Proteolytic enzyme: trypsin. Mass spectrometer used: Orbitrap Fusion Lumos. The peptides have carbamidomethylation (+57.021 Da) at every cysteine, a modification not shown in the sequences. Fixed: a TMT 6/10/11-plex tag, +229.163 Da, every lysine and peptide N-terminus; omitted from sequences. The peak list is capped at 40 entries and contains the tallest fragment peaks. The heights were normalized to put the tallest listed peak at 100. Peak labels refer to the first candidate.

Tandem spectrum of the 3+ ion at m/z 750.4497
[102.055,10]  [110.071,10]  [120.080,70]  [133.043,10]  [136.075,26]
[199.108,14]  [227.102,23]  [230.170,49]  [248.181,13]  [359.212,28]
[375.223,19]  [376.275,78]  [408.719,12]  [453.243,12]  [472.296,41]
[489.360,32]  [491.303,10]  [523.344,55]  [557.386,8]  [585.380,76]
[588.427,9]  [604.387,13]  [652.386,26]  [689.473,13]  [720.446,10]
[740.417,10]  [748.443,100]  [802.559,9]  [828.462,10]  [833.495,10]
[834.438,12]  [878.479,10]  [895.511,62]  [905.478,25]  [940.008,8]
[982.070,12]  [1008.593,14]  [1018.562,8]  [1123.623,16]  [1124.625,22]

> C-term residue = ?
That is lysine (K).

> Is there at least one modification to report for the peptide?
Modifications to report: none.

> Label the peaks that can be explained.
y_1 +K (376.275); y_2 +L (489.360); y_3 +V (588.427); y_4 +T (689.473); y_5 +L (802.559); b_1 +E (359.212); b_6 (834.438); b_7 +A (905.478); b_8 +L (1018.562); immonium E (102.055); cleaved tag (230.170)

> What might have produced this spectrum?
1. ESSSTIALTSQILTVLK (99%)

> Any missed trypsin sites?
Count: 0.

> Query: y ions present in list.
y1, y2, y3, y4 and y5.